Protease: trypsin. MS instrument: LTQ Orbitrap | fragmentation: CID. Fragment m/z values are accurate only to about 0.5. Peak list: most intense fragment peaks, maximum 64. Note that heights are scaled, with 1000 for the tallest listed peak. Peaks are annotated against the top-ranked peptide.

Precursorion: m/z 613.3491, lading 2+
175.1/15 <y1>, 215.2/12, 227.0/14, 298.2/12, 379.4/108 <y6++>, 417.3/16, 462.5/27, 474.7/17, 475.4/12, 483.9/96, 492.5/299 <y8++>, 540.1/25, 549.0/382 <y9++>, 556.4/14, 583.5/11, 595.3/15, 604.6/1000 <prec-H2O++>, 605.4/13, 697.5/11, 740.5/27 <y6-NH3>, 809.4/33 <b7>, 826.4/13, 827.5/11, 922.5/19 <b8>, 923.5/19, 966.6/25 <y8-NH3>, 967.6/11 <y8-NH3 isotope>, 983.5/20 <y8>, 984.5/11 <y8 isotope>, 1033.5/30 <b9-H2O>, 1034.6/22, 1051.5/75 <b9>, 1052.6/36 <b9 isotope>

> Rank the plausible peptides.
EIPEAIRLER - 99%

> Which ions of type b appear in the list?
b7, b8 and b9.